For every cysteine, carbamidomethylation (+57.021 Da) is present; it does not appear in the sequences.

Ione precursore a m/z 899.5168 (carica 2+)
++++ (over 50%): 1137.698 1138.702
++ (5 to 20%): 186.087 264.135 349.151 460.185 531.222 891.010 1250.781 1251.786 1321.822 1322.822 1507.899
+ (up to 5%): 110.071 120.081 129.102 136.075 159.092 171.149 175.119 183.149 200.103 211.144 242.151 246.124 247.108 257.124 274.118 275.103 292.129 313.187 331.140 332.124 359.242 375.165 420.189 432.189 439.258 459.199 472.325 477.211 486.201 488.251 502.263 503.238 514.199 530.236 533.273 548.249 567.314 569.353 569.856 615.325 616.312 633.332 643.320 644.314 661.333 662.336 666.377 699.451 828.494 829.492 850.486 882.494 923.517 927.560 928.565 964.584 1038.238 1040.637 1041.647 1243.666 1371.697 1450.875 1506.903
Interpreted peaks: 175.119 [y1], 359.242 [y3], 472.325 [y4], 699.451 [y6], 828.494 [y7], 927.560 [y8], 1040.637 [y9], 1137.698 [y10], 569.353 [y10++], 1250.781 [y11], 1321.822 [y12], 1506.903 [y14], 292.129 [b2], 349.151 [b3], 477.211 [b4], 548.249 [b5], 661.333 [b6], 274.118 [b2-H2O], 275.103 [b2-NH3], 331.140 [b3-H2O], 332.124 [b3-NH3], 459.199 [b4-H2O], 460.185 [b4-NH3], 530.236 [b5-H2O], 531.222 [b5-NH3], 643.320 [b6-H2O], 264.135 [a2], 633.332 [a6], 891.010 [precursor-NH3++], 183.149 [int. LP-CO], 186.087 [int. GQ], 200.103 [int. QA], 211.144 [int. LP], 257.124 [int. GQA], 313.187 [int. QAL], 420.189 [int. YGQA], 439.258 [int. PLVE], 567.314 [int. PLVEQ], 136.075 [immonium Y], 829.492 [y7 iso1], 928.565 [y8 iso1], 1041.647 [y9 iso1]
Proposed sequence: QYGQALPLVEQVLAIR
Chance of being right: 0.99
PTMs: none
Calculated mass: 1797.0149 Da
Precursor mass error: +2.3 ppm
Matched intensity: 52%
Bonds covered: 12 of 15
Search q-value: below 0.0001
Taxon: Toxoplasma gondii
Neutral mass: 1797.019 Da

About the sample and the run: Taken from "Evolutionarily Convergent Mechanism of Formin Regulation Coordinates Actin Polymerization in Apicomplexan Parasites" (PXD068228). Origin (species): Toxoplasma gondii ME49. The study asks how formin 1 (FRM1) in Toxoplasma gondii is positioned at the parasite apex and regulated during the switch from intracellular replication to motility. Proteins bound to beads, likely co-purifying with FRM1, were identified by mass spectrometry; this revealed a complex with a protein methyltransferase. Conditions of this sample: strain: ME49; extract: in-gel tryptic digest. The digest was prepared with trypsin. The measurements were made on Orbitrap Eclipse.